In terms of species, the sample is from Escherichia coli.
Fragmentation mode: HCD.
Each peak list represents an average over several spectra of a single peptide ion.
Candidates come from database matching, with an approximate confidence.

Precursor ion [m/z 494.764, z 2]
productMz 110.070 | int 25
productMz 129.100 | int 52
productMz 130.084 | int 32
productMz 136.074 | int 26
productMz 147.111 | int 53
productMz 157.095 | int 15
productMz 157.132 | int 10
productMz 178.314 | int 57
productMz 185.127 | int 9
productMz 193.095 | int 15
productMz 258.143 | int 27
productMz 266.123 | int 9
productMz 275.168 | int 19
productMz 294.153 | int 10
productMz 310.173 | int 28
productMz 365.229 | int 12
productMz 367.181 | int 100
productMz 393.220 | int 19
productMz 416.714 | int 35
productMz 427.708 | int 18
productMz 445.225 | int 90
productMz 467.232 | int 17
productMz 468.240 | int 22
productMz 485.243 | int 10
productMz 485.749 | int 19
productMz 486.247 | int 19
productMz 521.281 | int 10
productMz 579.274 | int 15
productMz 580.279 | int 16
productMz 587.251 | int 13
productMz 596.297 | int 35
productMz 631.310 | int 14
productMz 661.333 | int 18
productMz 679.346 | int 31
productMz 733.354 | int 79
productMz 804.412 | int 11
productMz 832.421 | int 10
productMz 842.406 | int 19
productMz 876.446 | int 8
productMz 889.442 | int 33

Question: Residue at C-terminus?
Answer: Lysine (K).

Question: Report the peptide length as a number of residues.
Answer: Number of residues: 9.

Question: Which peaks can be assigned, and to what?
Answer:
147.111 y1
310.173 y2
468.240 y4
596.297 y5
733.354 y6
367.181 y6 2+
832.421 y7
416.714 y7 2+
889.442 y8
445.225 y8 2+
157.095 b2
393.220 b4
521.281 b5
679.346 b7
842.406 b8
130.084 y1-NH3
579.274 y5-NH3
661.333 b7-H2O
129.100 a2
365.229 a4
485.749 precursor-H2O 2+
486.247 precursor-NH3 2+
266.123 int HQ
294.153 int GVH
110.070 imm. H
136.074 imm. Y

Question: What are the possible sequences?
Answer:
#1 VGVHQSAYK: 0.99

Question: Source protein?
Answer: Asparagine synthetase B [glutamine-hydrolyzing] (asnB, P22106), residues 546 to 554.

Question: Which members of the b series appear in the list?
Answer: b2, b4, b5, b7 and b8.

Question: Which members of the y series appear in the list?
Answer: y1, y2, y4, y5, y6, y7 and y8.